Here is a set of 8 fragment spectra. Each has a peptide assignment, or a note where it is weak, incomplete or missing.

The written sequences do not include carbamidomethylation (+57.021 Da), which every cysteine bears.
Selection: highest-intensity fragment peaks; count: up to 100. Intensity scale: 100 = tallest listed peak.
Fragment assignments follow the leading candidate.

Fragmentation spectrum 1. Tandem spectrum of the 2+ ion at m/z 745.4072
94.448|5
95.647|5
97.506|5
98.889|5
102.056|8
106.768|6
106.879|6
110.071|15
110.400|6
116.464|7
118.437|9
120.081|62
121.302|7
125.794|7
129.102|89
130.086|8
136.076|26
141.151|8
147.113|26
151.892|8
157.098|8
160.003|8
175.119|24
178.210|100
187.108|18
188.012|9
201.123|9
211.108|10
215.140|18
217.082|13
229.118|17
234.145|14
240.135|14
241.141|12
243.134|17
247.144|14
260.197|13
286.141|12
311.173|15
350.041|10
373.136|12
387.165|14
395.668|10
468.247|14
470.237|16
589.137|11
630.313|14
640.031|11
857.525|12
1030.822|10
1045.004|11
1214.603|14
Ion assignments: -
Top candidate: not identified

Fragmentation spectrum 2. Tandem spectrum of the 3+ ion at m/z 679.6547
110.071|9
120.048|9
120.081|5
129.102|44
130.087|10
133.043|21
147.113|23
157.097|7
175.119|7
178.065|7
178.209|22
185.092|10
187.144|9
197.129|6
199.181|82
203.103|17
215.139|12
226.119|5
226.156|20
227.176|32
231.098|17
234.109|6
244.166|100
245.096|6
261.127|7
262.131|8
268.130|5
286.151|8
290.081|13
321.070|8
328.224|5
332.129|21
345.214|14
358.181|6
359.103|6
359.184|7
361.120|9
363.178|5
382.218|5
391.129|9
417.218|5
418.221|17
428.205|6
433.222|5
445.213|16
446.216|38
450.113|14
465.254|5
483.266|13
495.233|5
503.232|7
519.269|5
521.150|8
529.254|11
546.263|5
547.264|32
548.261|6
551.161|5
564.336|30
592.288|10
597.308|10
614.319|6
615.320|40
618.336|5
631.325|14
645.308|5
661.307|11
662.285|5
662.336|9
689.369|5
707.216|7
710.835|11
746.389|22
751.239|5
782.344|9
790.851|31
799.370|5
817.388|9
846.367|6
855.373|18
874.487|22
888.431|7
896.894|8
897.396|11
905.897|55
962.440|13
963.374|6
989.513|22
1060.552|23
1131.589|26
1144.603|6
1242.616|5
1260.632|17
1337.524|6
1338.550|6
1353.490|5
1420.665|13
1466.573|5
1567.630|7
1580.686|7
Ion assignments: -
Top candidate: no peptide assigned

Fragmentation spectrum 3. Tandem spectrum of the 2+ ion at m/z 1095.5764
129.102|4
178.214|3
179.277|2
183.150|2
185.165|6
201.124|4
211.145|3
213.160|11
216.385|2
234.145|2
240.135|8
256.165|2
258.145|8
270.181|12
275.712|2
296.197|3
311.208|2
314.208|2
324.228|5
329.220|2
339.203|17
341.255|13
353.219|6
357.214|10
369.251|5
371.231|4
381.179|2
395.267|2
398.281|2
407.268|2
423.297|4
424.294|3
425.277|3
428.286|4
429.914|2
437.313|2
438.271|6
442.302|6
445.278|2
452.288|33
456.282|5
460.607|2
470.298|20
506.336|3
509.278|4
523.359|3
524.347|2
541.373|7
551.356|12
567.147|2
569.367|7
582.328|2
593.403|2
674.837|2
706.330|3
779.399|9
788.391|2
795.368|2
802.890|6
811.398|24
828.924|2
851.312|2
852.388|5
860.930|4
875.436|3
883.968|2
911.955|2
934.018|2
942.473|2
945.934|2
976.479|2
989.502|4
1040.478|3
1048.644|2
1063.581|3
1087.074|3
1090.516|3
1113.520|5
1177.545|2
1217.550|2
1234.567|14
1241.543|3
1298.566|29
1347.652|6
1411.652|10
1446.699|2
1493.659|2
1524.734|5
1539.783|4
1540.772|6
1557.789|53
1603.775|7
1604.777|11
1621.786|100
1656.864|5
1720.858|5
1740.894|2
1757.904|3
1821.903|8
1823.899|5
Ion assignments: 234.145 -> y2 +SK, 381.179 -> y3 +M[+15.9949], 509.278 -> y4 +K, 795.368 -> y7 +NGD, 852.388 -> y8 +G, 1040.478 -> y10 +TS, 1241.543 -> y12 +SN, 1298.566 -> y13 +G, 1411.652 -> y14 +L, 706.330 -> y14 2+, 1524.734 -> y15 +L, 1621.786 -> y16 +P, 811.398 -> y16 2+, 1720.858 -> y17 +V, 860.930 -> y17 2+, 1821.903 -> y18 +T, 989.502 -> y20 2+ +GV, 213.160 -> b2 +LV, 270.181 -> b3 +G, 369.251 -> b4 +V, 470.298 -> b5 +T, 569.367 -> b6 +V, 129.102 -> y1-H2O, 445.278 -> y4-CH4SO, 788.391 -> y8-CH4SO, 976.479 -> y10-CH4SO, 1090.516 -> y11-CH4SO, 1177.545 -> y12-CH4SO, 1234.567 -> y13-CH4SO, 1347.652 -> y14-CH4SO, 1557.789 -> y16-CH4SO, 1603.775 -> y16-H2O, 779.399 -> y16-CH4SO 2+, 802.890 -> y16-NH3 2+, 1656.864 -> y17-CH4SO, 828.924 -> y17-CH4SO 2+, 1757.904 -> y18-CH4SO, 452.288 -> b5-H2O, 551.356 -> b6-H2O, 185.165 -> a2, 341.255 -> a4, 442.302 -> a5, 541.373 -> a6, 1063.581 -> precursor-CH4SO 2+, 183.150 -> PL-CO internal, 201.124 -> VT internal, 211.145 -> PL internal, 240.135 -> GVT-H2O internal, 256.165 -> VGV internal, 258.145 -> GVT internal, 324.228 -> PLL internal, 357.214 -> VGVT internal, 371.231 -> LLGS internal, 423.297 -> VPLL internal, 582.328 -> PLLGSN internal, 1604.777 -> y16-H2O iso1
Top candidate: LVGVTVPLLGSNTSGNGDKM[+15.9949]SK (0.99)
Calculated monoisotopic mass: 2189.1362 Da
Stretches of unproven order: L1-V2, S11-N12, T13-S14, N16-D18, S21-K22

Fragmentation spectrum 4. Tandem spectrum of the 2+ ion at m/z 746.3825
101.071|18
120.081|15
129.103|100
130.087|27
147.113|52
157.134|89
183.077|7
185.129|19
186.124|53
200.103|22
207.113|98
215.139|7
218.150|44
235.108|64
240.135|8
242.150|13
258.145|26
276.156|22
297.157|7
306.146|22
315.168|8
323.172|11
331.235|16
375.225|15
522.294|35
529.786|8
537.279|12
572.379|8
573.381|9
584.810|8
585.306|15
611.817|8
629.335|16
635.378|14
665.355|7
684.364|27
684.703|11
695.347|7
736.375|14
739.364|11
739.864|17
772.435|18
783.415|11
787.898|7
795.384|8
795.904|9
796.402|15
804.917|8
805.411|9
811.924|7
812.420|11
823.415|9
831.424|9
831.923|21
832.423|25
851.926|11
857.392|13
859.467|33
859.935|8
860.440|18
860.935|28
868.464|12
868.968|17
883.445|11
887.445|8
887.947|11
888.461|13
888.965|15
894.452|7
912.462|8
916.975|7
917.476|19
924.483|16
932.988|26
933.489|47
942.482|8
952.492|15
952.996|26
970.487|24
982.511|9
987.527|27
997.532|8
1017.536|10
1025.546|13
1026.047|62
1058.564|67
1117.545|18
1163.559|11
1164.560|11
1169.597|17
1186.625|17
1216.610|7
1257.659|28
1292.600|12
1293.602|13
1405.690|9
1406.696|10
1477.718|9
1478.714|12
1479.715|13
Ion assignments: -
Top candidate: unassigned

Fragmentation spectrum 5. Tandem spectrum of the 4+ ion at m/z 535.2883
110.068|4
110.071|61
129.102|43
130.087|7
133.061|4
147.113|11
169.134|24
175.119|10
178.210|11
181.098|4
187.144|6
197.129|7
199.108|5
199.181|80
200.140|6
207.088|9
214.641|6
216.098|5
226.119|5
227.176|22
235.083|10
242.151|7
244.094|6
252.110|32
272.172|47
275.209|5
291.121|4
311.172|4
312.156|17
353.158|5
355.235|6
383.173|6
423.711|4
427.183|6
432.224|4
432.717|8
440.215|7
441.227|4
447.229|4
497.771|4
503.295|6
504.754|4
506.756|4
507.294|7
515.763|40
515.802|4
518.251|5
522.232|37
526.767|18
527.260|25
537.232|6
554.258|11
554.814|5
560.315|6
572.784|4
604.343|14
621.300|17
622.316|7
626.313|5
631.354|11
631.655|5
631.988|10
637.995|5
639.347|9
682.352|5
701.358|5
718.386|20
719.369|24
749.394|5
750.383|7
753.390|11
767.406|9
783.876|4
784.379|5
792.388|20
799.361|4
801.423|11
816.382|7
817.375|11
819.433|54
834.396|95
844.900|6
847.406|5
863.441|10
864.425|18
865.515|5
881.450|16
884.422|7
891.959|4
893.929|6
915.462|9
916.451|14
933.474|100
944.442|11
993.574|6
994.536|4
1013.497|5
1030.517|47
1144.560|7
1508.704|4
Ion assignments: 147.113 -> y1 +K, 275.209 -> y2 +K, 503.295 -> y4 +NN, 604.343 -> y5 +T, 719.369 -> y6 +D, 834.396 -> y7 +D, 933.474 -> y8 +V, 1030.517 -> y9 +P, 515.763 -> y9 2+, 1144.560 -> y10 +N, 572.784 -> y10 2+, 792.388 -> y14 2+, 891.959 -> y16 2+ +AK, 227.176 -> b2 +LL, 355.235 -> b3 +Q, 865.515 -> b8, 993.574 -> b9 +Q, 767.406 -> b14 2+, 129.102 -> y1-H2O, 130.087 -> y1-NH3, 701.358 -> y6-H2O, 816.382 -> y7-H2O, 817.375 -> y7-NH3, 915.462 -> y8-H2O, 1013.497 -> y9-NH3, 506.756 -> y9-H2O 2+, 783.876 -> y14-NH3 2+, 199.181 -> a2, 169.134 -> PV-CO internal, 197.129 -> PV internal, 200.140 -> AK internal, 216.098 -> TN internal, 242.151 -> LQ internal, 244.094 -> DQ internal, 311.172 -> NPV internal, 312.156 -> PVD internal, 427.183 -> PVDD internal, 440.215 -> PVDQ internal, 554.258 -> PVDQN internal, 784.379 -> y14-NH3 2+ iso1, 916.451 -> y8-H2O iso1
Top candidate: LLQAKPVDQNPVDDTNNKK as its M+1 isotope (0.90)
Calculated monoisotopic mass: 2136.1175 Da
Stretches of unproven order: A4-K5, P6-D8

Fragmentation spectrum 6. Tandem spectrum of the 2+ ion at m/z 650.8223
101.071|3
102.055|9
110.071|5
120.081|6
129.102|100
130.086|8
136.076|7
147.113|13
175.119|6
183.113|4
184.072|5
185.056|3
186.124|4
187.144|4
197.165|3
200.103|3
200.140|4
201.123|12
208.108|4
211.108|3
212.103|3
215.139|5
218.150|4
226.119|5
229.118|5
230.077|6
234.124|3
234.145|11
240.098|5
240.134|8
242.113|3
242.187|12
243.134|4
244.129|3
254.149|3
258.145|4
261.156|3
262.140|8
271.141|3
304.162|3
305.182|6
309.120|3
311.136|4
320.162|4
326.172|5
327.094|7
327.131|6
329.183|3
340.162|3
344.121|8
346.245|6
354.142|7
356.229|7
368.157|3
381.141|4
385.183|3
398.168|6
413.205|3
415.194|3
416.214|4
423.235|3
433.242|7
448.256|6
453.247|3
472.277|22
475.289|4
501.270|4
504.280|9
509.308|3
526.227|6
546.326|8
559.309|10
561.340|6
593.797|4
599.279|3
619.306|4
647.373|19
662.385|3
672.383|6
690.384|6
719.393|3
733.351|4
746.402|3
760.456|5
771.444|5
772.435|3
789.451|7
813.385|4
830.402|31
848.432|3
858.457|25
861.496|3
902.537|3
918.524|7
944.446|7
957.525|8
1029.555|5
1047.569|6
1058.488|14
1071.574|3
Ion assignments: 147.113 -> y1 +K, 234.145 -> y2 +S, 305.182 -> y3 +A, 433.242 -> y4 +Q, 504.280 -> y5 +A, 619.306 -> y6 +D, 733.351 -> y7 +N, 830.402 -> y8 +P, 944.446 -> y9 +N, 1058.488 -> y10 +N, 593.797 -> y11 2+ +K, 242.187 -> b2 +LK, 356.229 -> b3 +N, 129.102 -> y1-H2O, 130.086 -> y1-NH3, 416.214 -> y4-NH3, 453.247 -> b4-NH3, 271.141 -> AQA internal, 327.131 -> PND internal, 398.168 -> PNDA internal, 526.227 -> PNDAQ internal, 101.071 -> immonium Q
Top candidate: LKNNPNDAQASK as its M+1 isotope (0.90)
Calculated monoisotopic mass: 1298.6579 Da
Stretches of unproven order: none

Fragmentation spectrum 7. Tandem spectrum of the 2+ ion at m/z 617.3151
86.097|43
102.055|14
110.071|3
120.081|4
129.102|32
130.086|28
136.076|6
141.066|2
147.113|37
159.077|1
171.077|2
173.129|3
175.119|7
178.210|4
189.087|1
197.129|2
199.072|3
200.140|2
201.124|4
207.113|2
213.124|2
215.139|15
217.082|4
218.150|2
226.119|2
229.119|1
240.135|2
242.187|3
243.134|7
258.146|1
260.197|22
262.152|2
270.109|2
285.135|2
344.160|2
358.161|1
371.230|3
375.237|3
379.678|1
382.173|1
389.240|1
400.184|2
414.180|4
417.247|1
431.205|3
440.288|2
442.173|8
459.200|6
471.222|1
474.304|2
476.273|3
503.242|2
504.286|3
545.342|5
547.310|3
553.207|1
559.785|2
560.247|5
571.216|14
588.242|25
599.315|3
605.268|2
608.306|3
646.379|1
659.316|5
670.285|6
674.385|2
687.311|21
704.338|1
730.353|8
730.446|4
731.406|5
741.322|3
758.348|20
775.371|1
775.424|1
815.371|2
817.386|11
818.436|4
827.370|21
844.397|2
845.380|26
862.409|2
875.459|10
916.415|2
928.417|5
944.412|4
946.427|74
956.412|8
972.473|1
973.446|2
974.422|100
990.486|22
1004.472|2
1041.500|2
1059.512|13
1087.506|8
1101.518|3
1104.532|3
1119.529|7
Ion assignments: 147.113 -> y1 +K, 260.197 -> y2 +L, 389.240 -> y3 +E, 646.379 -> y5 +KE, 775.424 -> y6 +E, 243.134 -> b2 +[+42.0106]-VT, 459.200 -> b4 +SE, 588.242 -> b5 +E, 845.380 -> b7 +KE, 974.422 -> b8 +E, 1087.506 -> b9 +L, 129.102 -> y1-H2O, 130.086 -> y1-NH3, 242.187 -> y2-H2O, 371.230 -> y3-H2O, 827.370 -> b7-H2O, 956.412 -> b8-H2O, 215.139 -> a2, 817.386 -> a7, 946.427 -> a8, 1059.512 -> a9, 608.306 -> precursor-H2O 2+, 171.077 -> TS-H2O internal, 189.087 -> TS internal, 199.072 -> SE-H2O internal, 217.082 -> SE internal, 240.135 -> EK-H2O internal, 258.146 -> EK internal, 86.097 -> immonium L/I, 102.055 -> immonium E
Top candidate: [+42.0106]-VTSEEKEELK (0.99)
Calculated monoisotopic mass: 1232.6136 Da
Stretches of unproven order: V1-T2, S3-E4, K6-E7

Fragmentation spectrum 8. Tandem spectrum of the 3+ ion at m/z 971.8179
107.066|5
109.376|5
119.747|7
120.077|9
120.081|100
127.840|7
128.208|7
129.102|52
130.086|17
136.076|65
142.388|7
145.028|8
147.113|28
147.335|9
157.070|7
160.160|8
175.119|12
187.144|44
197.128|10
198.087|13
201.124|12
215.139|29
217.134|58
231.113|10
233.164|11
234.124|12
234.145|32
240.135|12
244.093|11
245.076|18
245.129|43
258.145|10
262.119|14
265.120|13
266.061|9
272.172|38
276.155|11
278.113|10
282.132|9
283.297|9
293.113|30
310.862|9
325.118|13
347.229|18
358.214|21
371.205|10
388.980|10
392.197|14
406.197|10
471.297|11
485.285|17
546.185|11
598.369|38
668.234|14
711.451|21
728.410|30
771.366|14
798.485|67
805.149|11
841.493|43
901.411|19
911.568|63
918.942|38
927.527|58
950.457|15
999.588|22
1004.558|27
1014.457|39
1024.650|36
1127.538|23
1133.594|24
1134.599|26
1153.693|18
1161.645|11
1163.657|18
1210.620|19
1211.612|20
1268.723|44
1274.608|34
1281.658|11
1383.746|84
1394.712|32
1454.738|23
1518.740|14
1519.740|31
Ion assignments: 147.113 -> y1 +K, 234.145 -> y2 +S, 347.229 -> y3 +L, 771.366 -> y6 +M[+15.9949]NY, 1014.457 -> y8 +NE, 1127.538 -> y9 +I, 1274.608 -> y10 +F, 1518.740 -> y12 +PF, 371.205 -> b3 +KQN, 728.410 -> b6 +PFL, 841.493 -> b7 +L, 1004.558 -> b8 +Y, 1133.594 -> b9 +E, 1394.712 -> b11 +FN, 129.102 -> y1-H2O, 130.086 -> y1-NH3, 950.457 -> y8-CH4SO, 1210.620 -> y10-CH4SO, 1454.738 -> y12-CH4SO, 240.135 -> b2-NH3, 120.077 -> b2-H2O 2+, 358.214 -> PFL internal, 392.197 -> PFF internal, 406.197 -> LYE internal, 471.297 -> PFLL internal, 120.081 -> immonium F, 136.076 -> immonium Y, 1134.599 -> b9 iso1, 1211.612 -> y10-CH4SO iso1, 1519.740 -> y12 iso1
Top candidate: KQNPFLLYEFNPFFINEM[+15.9949]NYLSK as its M+1 isotope (0.99)
Calculated monoisotopic mass: 2911.4255 Da
Stretches of unproven order: K1-N3, P4-L6, F10-N11, P12-F13, N16-E17, M18-Y20

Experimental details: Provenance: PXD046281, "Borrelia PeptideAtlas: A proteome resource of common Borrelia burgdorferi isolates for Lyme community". Organism(s): Borreliella burgdorferi. Cultured spirochetes; membrane proteins enriched by surface biotinylation, total proteome fractionated by high pH reversed-phase chromatography; tryptic digests analysed by LC-MS/MS (Q Exactive and other instruments).